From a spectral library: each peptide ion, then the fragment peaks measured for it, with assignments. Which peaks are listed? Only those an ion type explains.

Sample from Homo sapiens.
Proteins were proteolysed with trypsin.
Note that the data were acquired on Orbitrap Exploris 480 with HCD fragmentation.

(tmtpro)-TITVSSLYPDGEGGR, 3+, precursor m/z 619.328
1. (136.075 49) [Imm-Y]
2. (175.119 14) [y1]
3. (187.144 18) [internal IT-CO]
4. (213.087 7) [internal PD]
5. (215.138 9) [internal IT]
6. (289.161 9) [y3]
7. (305.214 15) [tag ion]
8. (344.156 17) [y7++]
9. (406.262 14) [b1]
10. (475.225 44) [y5]
11. (519.344 20) [b2]
12. (590.251 19) [y6]
13. (602.382 34) [b3-H2O]
14. (687.304 100) [y7]
15. (719.460 17) [b4]
16. (788.482 11) [b5-H2O]
17. (806.492 11) [b5]
18. (850.368 25) [y8]
19. (875.514 37) [b6-H2O]
20. (893.524 18) [b6]
21. (963.451 7) [y9]
22. (988.597 9) [b7-H2O]
23. (1006.608 6) [b7]
Certainty: 0.99

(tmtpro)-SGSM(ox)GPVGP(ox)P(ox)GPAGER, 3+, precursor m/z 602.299
1. (143.081 30) [internal GP(ox)-CO]
2. (155.081 18) [internal GP]
3. (171.076 28) [internal GP(ox)]
4. (175.119 59) [y1]
5. (305.214 17) [tag ion]
6. (350.174 20) [y7++]
7. (406.698 34) [y8++]
8. (449.268 14) [b2]
9. (518.288 25) [b3-H2O]
10. (529.273 13) [y5]
11. (536.299 23) [b3]
12. (586.293 21) [y6]
13. (676.357 53) [b5-CH4SO]
14. (683.334 22) [b4]
15. (699.341 53) [y7]
16. (740.355 98) [b5]
17. (812.388 88) [y8]
18. (869.409 100) [y9]
19. (968.475 15) [y10]
Certainty: 0.90